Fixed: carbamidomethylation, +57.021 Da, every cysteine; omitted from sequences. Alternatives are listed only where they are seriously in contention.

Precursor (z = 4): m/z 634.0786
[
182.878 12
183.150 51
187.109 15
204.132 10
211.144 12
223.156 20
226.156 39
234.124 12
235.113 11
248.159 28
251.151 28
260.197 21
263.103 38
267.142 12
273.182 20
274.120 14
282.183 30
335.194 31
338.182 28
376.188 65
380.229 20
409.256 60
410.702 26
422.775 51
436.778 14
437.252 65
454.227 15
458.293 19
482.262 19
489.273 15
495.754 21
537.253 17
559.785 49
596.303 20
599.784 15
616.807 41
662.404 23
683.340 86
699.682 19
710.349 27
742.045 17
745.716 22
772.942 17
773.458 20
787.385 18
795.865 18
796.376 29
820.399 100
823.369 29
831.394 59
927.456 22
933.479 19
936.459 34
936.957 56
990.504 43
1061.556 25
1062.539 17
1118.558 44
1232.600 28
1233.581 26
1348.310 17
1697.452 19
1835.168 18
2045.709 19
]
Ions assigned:
820.399  y7
683.340  y6
437.252  b4
409.256  a4
831.394  y16++
936.957  y18++ M+1
183.150  int(PI-CO)
559.785  y11++
1118.558  y11
990.504  y9
616.807  y12++
226.156  int(PK)
936.459  y18++
335.194  y3
282.183  b3-H2O
338.182  int(SLH)
251.151  int(LH)
248.159  y2
1232.600  y12
410.702  y7++
1061.556  y10
662.404  b6
927.456  y18-H2O++
495.754  y9++
596.303  y5
223.156  int(LH-CO)
380.229  b7++
482.262  y4
699.682  y20+++
933.479  y8
795.865  y15++
187.109  b2
436.778  b8++
211.144  int(PI)
Top hit: VSLHPKPIAGDWNGAGLHSNFSTK
P(correct): 99%
Competing matches: none
Mods: none; Formula: C114H173N33O33; Precursor error: -0.8 ppm; Share of listed intensity explained: 65%; Backbone bonds with an ion: 17 of 23; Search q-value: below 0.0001; Neutral mass: 2532.285 Da

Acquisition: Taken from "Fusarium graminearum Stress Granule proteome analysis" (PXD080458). Biological source: Fusarium graminearum. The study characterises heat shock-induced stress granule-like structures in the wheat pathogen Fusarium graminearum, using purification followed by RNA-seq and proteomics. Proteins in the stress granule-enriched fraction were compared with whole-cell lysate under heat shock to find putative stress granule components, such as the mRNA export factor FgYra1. The sample: extract: stress granule-enriched fraction. Proteins were subjected to digestion with trypsin. Measurements were performed with Q Exactive as the instrument.